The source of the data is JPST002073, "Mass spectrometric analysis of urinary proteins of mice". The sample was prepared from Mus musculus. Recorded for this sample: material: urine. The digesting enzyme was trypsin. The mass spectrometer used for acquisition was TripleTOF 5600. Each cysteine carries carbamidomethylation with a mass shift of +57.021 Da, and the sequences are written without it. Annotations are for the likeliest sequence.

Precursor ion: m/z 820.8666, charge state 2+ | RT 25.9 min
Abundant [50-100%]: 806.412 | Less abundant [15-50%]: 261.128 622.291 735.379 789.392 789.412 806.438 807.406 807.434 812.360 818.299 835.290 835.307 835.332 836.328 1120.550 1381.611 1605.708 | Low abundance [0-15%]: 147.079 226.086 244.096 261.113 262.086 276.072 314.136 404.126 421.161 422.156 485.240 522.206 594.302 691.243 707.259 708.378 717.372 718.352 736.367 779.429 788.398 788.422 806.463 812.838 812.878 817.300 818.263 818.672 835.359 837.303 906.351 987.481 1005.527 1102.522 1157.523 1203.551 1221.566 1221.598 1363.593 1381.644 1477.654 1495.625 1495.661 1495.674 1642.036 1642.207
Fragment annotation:
y1 147.079
y3 421.161
y4 522.206
y7 835.332
y8 906.351
b2 244.096
b4 485.240
b5 622.291
b6 735.379
b7 806.412
y3-NH3 404.126
y7-H2O 817.300
y7-NH3 818.299
b2-H2O 226.086
b6-H2O 717.372
b6-NH3 718.352
b7-H2O 788.398
b7-NH3 789.392
b9-NH3 987.481
b10-NH3 1102.522
b11-NH3 1203.551
b12-NH3 1363.593
b13-NH3 1477.654
a5 594.302
precursor-NH3^2 812.360
TC internal 262.086
PTD internal 314.136
Candidate sequences:
1) ENIQHLAPTDTCNQ, probability 99%
Molecular formula: C66H105N21O26S
Theoretical neutral mass: 1639.7260 Da
Share of listed intensity explained: 44%
Measured neutral mass: 1639.719 Da
Residues whose order the peaks leave open: E1-N2, I3-Q4, P8-D10, C12-N13